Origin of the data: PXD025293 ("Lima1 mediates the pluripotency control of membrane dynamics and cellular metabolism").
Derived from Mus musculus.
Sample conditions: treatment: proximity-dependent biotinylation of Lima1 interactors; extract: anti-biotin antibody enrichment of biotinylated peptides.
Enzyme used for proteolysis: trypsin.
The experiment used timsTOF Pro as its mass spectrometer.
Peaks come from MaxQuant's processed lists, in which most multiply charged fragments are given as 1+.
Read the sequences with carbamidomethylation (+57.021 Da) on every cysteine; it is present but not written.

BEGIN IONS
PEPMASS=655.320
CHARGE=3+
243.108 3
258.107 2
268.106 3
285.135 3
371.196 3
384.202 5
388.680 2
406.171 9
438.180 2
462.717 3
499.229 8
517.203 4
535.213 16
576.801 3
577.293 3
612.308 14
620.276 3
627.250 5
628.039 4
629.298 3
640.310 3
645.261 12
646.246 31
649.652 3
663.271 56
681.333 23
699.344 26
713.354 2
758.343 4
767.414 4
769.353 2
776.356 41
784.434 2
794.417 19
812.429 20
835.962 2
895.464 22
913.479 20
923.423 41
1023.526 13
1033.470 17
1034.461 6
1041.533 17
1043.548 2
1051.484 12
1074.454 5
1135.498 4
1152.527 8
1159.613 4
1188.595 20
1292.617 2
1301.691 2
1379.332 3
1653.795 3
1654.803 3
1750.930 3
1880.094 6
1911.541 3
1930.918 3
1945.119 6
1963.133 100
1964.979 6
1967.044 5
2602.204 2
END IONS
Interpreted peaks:
y2: 243.11
int. QE: 258.11
b2: 285.14
b3: 384.20
y6(2+): 388.68
y3: 406.17
b4: 499.23
y4-H2O: 517.20
y4: 535.21
b5: 612.31
y5-H2O: 645.26
y5-NH3: 646.25
precursor-NH3(3+): 649.65
y5: 663.27
b6-H2O: 681.33
b6: 699.34
y6-H2O: 758.34
y6: 776.36
a7: 784.43
b7-H2O: 794.42
b7: 812.43
b8-H2O: 895.46
b8: 913.48
y7: 923.42
b9-H2O: 1023.53
y8-H2O: 1033.47
y8-NH3: 1034.46
b9: 1041.53
y8: 1051.48
y9-NH3: 1135.50
y9: 1152.53
b10: 1188.60
b11: 1301.69
Plausible peptides: {"FHVDISLTQFIQEYSH": "secure, 99%"}
PTMs: none | Formula: C91H130N22O27 | Calculated monoisotopic mass: 1962.9476 Da | Protein: Lysine--tRNA ligase (Kars1, Q99MN1) | Location: 97-112 | Species: Mus musculus | Specificity: one end was not made by the enzyme | Residues whose order the peaks leave open: F1-H2, S15-H16